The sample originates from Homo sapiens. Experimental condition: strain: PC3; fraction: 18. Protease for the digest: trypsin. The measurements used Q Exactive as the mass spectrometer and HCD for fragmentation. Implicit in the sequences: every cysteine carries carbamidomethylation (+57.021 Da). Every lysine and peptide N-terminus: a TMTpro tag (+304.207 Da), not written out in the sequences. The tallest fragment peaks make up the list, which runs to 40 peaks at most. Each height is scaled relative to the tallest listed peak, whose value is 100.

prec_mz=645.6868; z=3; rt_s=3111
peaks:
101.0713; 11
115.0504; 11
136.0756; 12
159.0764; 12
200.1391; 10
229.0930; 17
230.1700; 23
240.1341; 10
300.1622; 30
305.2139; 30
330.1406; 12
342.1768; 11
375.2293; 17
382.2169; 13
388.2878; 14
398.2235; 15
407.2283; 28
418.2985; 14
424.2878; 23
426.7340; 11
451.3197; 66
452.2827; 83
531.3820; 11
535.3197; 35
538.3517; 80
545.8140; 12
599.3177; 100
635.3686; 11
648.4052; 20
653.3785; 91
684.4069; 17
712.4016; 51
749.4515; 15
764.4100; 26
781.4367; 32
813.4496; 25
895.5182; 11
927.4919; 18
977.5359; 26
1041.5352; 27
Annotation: Q immonium 101.0713, internal GG 115.0504, internal TG 159.0764, internal GGN 229.0930, cleaved tag 305.2139, internal TGGN 330.1406, internal GGNL 342.1768, y4-H2O^2+ 382.2169, a1 424.2878, y1 451.3197, b1 452.2827, b2-CH4SO 535.3197, y2 538.3517, b2 599.3177, y3-H2O 635.3686, b3-CH4SO 648.4052, y3 653.3785, a3 684.4069, b3 712.4016, b4-CH4SO 749.4515, y4-NH3 764.4100, y4 781.4367, b4 813.4496, b6 927.4919, b7-CH4SO 977.5359, b7 1041.5352
Top hit: FM(+15.99)ITGGNLQDSK (99%)
Elemental formula: C72[13C]14H141N17[15N]4O26S
Calculated mass: 1934.0428 Da
Explained intensity: 80%
Backbone bonds with an ion: 10 of 11
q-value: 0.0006
Protein: Deoxyribonuclease TATDN1 (TATDN1, Q6P1N9)
Organism: Homo sapiens
Residues the ladder does not order: none